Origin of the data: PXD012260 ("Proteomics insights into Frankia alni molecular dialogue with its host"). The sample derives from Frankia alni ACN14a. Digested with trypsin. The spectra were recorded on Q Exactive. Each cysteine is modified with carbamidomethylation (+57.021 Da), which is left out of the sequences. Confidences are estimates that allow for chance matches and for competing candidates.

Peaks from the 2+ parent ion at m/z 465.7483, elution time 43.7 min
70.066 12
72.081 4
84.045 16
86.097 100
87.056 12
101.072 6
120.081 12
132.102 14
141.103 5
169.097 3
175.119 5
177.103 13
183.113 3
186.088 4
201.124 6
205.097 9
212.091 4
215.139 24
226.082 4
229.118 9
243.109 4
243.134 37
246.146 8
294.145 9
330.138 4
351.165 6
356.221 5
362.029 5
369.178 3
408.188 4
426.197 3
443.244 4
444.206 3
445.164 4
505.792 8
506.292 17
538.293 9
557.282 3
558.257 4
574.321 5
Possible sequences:
1) IELSGGQNL | 0.99
Modified residues: none
Molecular formula: C39H67N11O15
Monoisotopic mass: 929.4818 Da
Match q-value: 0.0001
Protein: Dehydrogenase/oxidoreductase (FRAAL0541, Q0RT85)
Position in protein: 225-233
Organism: Frankia alni
Observed mass: 929.482 Da
Residues whose order the peaks leave open: I1-E2, G5-Q7
Interpreted peaks:
- y1+ +L, 132.10
- y2+ +N, 246.15
- b2+ +IE, 243.13
- b3+ +L, 356.22
- b4+ +S, 443.24
- y2-NH3+, 229.12
- y6-NH3+, 558.26
- a2+, 215.14
- internal LS-H2O, 183.11
- internal GQ, 186.09
- internal LS, 201.12
- internal QN, 243.11
- internal SGGQ, 330.14
- immonium E-H2O, 84.05
- immonium L/I, 86.10
- immonium N, 87.06
- immonium Q, 101.07